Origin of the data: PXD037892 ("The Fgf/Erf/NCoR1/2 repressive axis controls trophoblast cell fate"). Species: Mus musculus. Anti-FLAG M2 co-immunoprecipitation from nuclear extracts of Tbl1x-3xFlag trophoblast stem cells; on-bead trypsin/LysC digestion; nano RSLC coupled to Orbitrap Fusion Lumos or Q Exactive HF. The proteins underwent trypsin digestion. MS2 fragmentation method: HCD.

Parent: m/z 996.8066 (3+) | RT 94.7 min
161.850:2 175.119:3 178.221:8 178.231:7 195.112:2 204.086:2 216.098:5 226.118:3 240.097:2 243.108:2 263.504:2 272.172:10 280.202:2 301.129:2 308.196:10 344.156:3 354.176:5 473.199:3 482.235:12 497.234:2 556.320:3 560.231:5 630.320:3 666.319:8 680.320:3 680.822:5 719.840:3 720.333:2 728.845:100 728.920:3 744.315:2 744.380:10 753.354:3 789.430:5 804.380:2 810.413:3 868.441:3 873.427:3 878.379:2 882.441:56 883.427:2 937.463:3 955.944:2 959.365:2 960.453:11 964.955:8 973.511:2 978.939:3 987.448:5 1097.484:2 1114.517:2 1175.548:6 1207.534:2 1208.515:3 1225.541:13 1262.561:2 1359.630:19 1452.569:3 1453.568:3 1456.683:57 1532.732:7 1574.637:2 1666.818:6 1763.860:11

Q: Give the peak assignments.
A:
* 175.119 = y(1) +R
* 272.172 = y(2) +P
* 556.320 = y(5) +GQV
* 744.380 = y(7) +GM
* 873.427 = y(8) +E
* 960.453 = y(9) +S
* 1175.548 = y(11) +SQ
* 1359.630 = y(13) +PS
* 680.320 = y(13)(2+)
* 1456.683 = y(14) +P
* 728.845 = y(14)(2+)
* 1666.818 = y(16) +PL
* 1763.860 = y(17) +P
* 882.441 = y(17)(2+)
* 216.098 = b(2) +SQ
* 344.156 = b(3) +Q
* 473.199 = b(4) +E
* 560.231 = b(5) +S
* 744.315 = b(7) +PS
* 1097.484 = b(10) +PQQ
* 1225.541 = b(11) +Q
* 1532.732 = b(14) +PPL
* 719.840 = y(14)-H2O(2+)
* 720.333 = y(14)-NH3(2+)
* 937.463 = y(18)-H2O(2+)
* 1207.534 = b(11)-H2O
* 1208.515 = b(11)-NH3
* 195.112 = PP internal
* 226.118 = PQ internal
* 308.196 = PPL internal
* 354.176 = PQQ internal
* 482.235 = PQQQ internal
* 497.234 = PPSSQ internal
* 666.319 = PSPQQQ internal

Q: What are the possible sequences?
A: {"SQQESPSPQQQPPLPPSSQSEGMGQVPR": "99%"}

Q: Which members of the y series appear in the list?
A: y1, y2, y5, y7, y8, y9, y11, y13, y14, y16 and y17.

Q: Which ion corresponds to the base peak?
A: mz=728.845; ion=y(14)(2+); description=the last 14 residues (PPSSQSEGMGQVPR), charge 2+